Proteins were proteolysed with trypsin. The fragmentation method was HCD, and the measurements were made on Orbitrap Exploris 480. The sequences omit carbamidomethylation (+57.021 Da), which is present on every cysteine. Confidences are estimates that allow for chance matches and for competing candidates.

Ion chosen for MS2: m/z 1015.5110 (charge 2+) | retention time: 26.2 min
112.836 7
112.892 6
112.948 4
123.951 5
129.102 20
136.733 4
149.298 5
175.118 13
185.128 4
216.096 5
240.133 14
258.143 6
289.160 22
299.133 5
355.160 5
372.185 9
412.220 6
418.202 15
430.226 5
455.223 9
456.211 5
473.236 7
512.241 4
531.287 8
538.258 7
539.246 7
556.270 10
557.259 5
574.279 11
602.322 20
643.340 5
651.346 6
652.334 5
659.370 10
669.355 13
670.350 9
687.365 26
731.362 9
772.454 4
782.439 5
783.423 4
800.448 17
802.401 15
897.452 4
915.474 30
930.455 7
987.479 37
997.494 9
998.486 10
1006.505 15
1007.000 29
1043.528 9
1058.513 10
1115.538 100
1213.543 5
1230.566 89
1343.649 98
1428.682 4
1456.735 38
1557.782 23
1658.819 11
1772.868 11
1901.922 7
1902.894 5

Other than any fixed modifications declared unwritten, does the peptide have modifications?
None to report.

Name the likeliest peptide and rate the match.
KENTTIIDGAGQAEAIENR, probability 0.99

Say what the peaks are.
y11 1115.54, y13 1343.65, y12 1230.57, y14 1456.74, y9 987.48, b8 915.47, prec-NH3 2+ 1007.00, b6 687.37, y15 1557.78, y2 289.16, y5 602.32, b7 800.45, y7 802.40, y3 418.20, prec-H2O 2+ 1006.51, b2-H2O 240.13, b6-H2O 669.36, y1 175.12, y16 1658.82, y17 1772.87, b5 574.28, y10 1058.51, b5-H2O 556.27, a6 659.37, y6 731.36, b3 372.19, b4-H2O 455.22, b10 1043.53, y4 531.29, y18 1901.92, y8 930.46, b4 473.24, b2 258.14, b7-H2O 782.44, b5-NH3 557.26, b3-NH3 355.16, internal NT 216.10, y12-NH3 1213.54, b4-NH3 456.21, internal NTTI 430.23, b14 1428.68, a7 772.45, b7-NH3 783.42, internal AI 185.13